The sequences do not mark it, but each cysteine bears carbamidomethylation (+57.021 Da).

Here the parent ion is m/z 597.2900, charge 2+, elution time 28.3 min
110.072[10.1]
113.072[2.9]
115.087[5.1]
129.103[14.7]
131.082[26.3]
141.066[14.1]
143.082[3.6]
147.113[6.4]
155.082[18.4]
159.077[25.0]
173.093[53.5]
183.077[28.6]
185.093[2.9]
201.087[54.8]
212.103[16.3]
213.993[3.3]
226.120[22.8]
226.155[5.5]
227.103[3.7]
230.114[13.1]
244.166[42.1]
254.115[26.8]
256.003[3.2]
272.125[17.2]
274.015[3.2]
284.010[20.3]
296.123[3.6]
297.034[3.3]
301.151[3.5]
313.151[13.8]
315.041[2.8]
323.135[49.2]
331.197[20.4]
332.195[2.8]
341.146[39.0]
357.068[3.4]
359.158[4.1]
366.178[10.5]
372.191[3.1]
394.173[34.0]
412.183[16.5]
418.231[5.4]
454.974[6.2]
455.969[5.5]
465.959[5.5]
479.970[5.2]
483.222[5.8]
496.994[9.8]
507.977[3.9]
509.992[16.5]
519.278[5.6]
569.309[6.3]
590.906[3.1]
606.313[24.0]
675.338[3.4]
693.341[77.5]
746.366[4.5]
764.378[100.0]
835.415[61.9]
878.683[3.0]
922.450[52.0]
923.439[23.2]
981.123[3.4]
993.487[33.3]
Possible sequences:
- EAASAASSTSSPK, very strong
Modified residues: none
Elemental formula: C47H80N14O22
Mass error: +6.9 ppm
Cleavages seen: 11 of 12
Order taken from the database: E1-A2
Annotated peaks:
mz,ion
115.087,int AA-CO
129.103,y1-H2O
131.082,int AS-CO
141.066,int AS-H2O
143.082,int AA
147.113,y1
159.077,int AS
173.093,a2
183.077,b2-H2O
185.093,int SP
201.087,b2
212.103,int AAS-H2O
226.155,y2-H2O
230.114,int AAS
244.166,y2
254.115,b3-H2O
272.125,b3
301.151,int AASA
331.197,y3
341.146,b4-H2O
359.158,b4
412.183,b5-H2O
418.231,y4
483.222,b6-H2O
519.278,y5
606.313,y6
675.338,y7-H2O
693.341,y7
746.366,y8-H2O
764.378,y8
835.415,y9
922.450,y10
993.487,y11

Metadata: Organism: Homo sapiens. Experimental condition: strain: HEK293T; material: cells; method: Q Exactive, data-dependent MS/MS. Peptides were fragmented with HCD.